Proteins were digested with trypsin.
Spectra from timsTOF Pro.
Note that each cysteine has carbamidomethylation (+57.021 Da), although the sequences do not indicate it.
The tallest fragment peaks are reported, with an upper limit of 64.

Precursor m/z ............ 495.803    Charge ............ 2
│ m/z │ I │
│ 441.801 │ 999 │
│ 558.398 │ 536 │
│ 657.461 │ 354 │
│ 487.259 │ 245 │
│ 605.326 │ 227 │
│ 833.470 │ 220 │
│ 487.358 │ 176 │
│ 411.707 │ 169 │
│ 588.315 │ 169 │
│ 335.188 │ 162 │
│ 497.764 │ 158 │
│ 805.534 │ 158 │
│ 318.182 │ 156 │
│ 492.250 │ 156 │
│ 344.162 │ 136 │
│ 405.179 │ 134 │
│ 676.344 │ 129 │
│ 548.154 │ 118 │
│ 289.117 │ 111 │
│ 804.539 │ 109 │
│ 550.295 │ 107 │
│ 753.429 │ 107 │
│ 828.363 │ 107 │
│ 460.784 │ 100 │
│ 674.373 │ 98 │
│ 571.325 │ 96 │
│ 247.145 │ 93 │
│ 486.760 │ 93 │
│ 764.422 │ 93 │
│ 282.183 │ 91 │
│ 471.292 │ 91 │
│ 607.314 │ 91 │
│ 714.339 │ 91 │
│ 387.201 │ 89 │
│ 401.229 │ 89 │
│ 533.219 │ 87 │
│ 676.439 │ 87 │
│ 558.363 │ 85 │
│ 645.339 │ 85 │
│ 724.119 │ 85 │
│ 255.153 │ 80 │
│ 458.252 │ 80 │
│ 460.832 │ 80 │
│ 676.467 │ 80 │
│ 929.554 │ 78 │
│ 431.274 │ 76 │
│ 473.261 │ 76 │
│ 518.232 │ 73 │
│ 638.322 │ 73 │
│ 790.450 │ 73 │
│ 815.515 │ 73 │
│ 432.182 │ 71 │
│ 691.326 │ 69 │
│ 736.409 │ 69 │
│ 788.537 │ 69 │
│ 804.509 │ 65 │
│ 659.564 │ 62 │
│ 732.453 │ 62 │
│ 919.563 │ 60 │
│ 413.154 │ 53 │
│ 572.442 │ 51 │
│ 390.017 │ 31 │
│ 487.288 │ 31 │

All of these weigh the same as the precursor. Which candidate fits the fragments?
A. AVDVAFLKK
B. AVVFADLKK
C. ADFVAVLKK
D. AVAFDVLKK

C, which is ADFVAVLKK.

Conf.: 0.99
Explained peaks: 487.288 -> precursor-NH3++ | 487.358 -> y4+ | 558.398 -> y5+ | 657.461 -> y6+ | 804.539 -> y7+ | 919.563 -> y8+